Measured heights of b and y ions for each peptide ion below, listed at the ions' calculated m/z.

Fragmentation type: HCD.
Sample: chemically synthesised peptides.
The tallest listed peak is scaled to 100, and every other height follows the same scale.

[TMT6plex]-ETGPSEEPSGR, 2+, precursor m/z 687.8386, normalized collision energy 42
175.119[31] y1
232.140[6] y2
319.172[4] y3
359.213[52] b1
416.225[100] y4
460.260[25] b2
517.282[27] b3
545.268[24] y5
701.367[18] b5
830.409[32] b6
858.395[7] y8
915.417[16] y9
959.452[23] b7
1016.464[19] y10
1200.558[7] b10

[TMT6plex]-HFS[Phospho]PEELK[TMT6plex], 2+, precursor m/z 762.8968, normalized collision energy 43
367.229[100] b1
376.276[86] y1
489.360[31] y2
514.298[18] b2
618.402[15] y3
747.445[4] y4
844.498[19] y5

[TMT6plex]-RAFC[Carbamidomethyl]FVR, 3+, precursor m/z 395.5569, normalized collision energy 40
175.119[100] y1
193.639[26] b1^2
229.158[6] b2^2
274.187[34] y2
291.147[2] y4^2
302.692[12] b3^2
382.707[30] b4^2
386.271[3] b1
421.256[46] y3
456.242[5] b5^2
457.308[2] b2
581.286[45] y4
604.377[9] b3
728.355[19] y5
764.407[4] b4
799.392[19] y6
911.476[1] b5

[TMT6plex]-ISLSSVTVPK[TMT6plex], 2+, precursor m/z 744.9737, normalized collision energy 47
343.254[53] b1
376.276[28] y1
430.286[54] b2
473.328[100] y2
543.370[18] b3
572.397[5] y3
630.402[22] b4
673.445[3] y4
717.434[26] b5
816.503[11] b6
917.551[8] b7

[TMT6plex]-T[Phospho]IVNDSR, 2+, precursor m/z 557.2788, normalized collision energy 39
175.119[10] y1
262.151[100] y2
377.178[1] y3
411.184[5] b1
491.221[3] y4
590.289[5] y5
623.337[2] b3
703.373[4] y6
737.380[1] b4
852.407[3] b5

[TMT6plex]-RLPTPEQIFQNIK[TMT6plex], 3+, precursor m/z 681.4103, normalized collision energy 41
193.639[3] b1^2
250.181[2] b2^2
298.708[2] b3^2
349.232[9] b4^2
366.234[1] y4^2
376.276[80] y1
386.271[19] b1
397.758[2] b5^2
462.279[51] b6^2
489.360[34] y2
499.355[10] b2
526.309[100] b7^2
560.340[5] y7^2
582.851[22] b8^2
603.403[50] y3
656.385[10] b9^2
697.456[7] b4
720.414[8] b10^2
731.461[24] y4
777.435[5] b11^2
878.530[30] y5
923.551[28] b6
991.614[6] y6
1051.610[23] b7
1119.672[3] y7
1164.694[4] b8
1311.762[3] b9

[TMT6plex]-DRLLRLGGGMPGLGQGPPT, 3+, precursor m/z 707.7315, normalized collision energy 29
217.118[29] y2
314.171[83] y3
345.197[3] b1
371.193[18] y4
499.251[1] y5
649.882[12] b10^2
726.919[10] b12^2
783.461[16] b13^2
811.972[22] b14^2
823.431[3] y9
876.001[41] b15^2
904.512[100] b16^2
953.038[2] b17^2

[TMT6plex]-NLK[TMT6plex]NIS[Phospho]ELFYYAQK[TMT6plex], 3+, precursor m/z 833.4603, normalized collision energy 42
344.213[40] b1
376.276[100] y1
407.781[25] b3^2
457.297[21] b2
464.803[60] b4^2
504.334[58] y2
521.345[27] b5^2
575.371[89] y3
738.435[70] y4
814.555[10] b3
901.498[40] y5
928.598[14] b4
1048.567[16] y6

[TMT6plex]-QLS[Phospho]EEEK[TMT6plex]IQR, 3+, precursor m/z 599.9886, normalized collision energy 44
175.119[100] y1
303.178[13] y2
358.229[68] b1
387.263[14] y4^2
416.262[8] y3
451.785[10] y5^2
471.313[16] b2
516.306[7] y6^2

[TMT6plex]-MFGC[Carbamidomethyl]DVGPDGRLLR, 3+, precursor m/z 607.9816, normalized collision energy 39
175.119[42] y1
279.198[1] y4^2
288.203[5] y2
307.708[100] y5^2
361.211[22] b1
401.287[8] y3
413.748[7] y7^2
442.259[14] y8^2
491.793[90] y9^2
508.279[13] b2
549.307[1] y10^2
565.301[13] b3
614.410[10] y5
657.833[4] y12^2
711.329[5] b11^2
725.331[6] b4
731.367[8] y13^2
767.871[2] b12^2
824.413[3] b13^2
826.489[2] y7
840.358[55] b5
883.511[2] y8
939.427[4] b6
982.579[1] y9
996.448[4] b7
1208.528[4] b9

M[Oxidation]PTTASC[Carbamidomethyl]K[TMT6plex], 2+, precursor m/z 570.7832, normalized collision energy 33
245.095[56] b2
346.143[9] b3
376.276[32] y1
447.191[9] b4
497.265[42] y7^2
518.228[9] b5
536.306[53] y2
623.338[100] y3
694.376[69] y4
795.423[71] y5
896.471[38] y6
993.524[14] y7

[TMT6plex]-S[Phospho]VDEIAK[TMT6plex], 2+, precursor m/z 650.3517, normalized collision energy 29
376.276[95] y1
397.169[55] b1
447.313[74] y2
560.397[48] y3
611.264[69] b3
689.440[100] y4
740.307[27] b4
804.466[41] y5
853.391[27] b5
903.535[38] y6